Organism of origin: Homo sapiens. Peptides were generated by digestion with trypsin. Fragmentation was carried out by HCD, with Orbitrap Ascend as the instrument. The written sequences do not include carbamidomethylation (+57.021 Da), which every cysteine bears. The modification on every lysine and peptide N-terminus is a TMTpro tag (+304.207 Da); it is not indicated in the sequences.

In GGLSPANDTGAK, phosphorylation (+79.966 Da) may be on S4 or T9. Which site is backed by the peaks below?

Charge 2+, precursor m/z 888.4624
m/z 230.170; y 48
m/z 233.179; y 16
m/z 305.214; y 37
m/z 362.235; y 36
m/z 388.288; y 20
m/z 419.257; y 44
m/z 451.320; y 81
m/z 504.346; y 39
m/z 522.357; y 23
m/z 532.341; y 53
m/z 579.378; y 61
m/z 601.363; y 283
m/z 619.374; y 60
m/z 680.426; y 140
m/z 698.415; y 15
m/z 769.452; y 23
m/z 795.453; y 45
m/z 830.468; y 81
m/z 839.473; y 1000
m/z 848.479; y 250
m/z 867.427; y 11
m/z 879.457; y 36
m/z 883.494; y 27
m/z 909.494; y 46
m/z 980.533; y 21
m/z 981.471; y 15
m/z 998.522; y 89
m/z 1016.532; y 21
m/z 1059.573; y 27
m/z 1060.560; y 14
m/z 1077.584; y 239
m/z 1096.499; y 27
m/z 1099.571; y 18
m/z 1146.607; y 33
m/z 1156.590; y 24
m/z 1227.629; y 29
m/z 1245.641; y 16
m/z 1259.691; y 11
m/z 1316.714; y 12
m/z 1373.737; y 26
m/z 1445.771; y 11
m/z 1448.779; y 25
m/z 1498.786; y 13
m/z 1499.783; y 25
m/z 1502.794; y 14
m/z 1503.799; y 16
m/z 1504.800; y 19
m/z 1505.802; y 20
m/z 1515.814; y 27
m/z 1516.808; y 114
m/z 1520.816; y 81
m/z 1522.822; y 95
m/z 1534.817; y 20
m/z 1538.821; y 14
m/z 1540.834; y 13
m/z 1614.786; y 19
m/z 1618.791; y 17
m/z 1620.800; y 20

S4 is the modified position, so the peptide reads GGLS[Phospho]PANDTGAK. Checked against y4 at 680.426, y6 at 909.494 and y8 at 1077.584: S4 fits, no fit for T9.

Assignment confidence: almost certain
Peak assignments:
305.214	cleaved tag
362.235	b1
419.257	b2
451.320	y1
504.346	a3
522.357	y2
532.341	b3
579.378	y3
601.363	b4-H3PO4
680.426	y4
698.415	b5-H3PO4
769.452	b6-H3PO4
795.453	y5
839.473	precursor-H3PO4++
867.427	b6
879.457	precursor-H2O++
883.494	b7-H3PO4
909.494	y6
980.533	y7
981.471	b7
998.522	b8-H3PO4
1059.573	y8-H2O
1060.560	y8-NH3
1077.584	y8
1096.499	b8
1099.571	b9-H3PO4
1146.607	y9-H3PO4
1156.590	b10-H3PO4
1227.629	b11-H3PO4
1259.691	y10-H3PO4
1316.714	y11-H3PO4